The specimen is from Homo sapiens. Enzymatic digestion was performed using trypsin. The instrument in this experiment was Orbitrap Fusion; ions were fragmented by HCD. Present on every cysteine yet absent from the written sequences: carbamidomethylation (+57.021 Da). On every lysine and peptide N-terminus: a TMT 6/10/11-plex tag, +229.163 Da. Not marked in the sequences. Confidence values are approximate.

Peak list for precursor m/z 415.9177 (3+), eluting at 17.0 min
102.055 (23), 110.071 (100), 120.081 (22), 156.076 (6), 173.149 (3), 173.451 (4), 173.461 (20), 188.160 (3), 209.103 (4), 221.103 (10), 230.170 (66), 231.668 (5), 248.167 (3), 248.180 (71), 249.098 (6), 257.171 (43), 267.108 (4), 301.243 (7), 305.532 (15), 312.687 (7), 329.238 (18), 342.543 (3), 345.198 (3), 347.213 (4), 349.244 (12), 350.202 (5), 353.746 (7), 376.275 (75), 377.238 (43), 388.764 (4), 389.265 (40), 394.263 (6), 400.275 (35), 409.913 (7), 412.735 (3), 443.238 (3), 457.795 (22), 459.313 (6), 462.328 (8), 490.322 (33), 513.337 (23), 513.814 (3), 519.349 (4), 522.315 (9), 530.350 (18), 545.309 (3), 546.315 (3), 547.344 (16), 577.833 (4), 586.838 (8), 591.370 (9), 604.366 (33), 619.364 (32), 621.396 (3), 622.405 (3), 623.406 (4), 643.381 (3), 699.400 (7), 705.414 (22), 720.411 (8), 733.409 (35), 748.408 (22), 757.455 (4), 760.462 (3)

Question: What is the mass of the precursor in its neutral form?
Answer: The neutral mass is 1244.731 Da, from (m/z − 1.00728) × 3.

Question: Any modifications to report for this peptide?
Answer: No, there is none to report.

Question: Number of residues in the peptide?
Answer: Peptide length = 7 residues.

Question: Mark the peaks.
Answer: 376.28 y1 +K, 513.34 y2 +H, 257.17 y2++, 699.40 y4 +GE, 350.20 y4++, 329.24 b1 +V, 400.28 b2 +A, 547.34 b3 +F, 604.37 b4 +G, 733.41 b5 +E, 312.69 y3-H2O++, 301.24 a1, 519.35 a3, 705.41 a5, 409.91 precursor-H2O+++, 249.10 int(EH-H2O), 267.11 int(EH), 102.06 imm E, 110.07 imm H, 120.08 imm F, 230.17 intact tag

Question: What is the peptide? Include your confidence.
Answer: VAFGEHK (99%)

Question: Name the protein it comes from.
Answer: Outer dynein arm-docking complex subunit 2 (ODAD2, Q5T2S8), residues 957 to 963.

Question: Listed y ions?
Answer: y1, y2 and y4.

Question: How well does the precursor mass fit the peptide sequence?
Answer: m/z calculated: 415.9167. Resulting error: +2.4 ppm.

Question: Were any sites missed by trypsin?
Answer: No missed sites.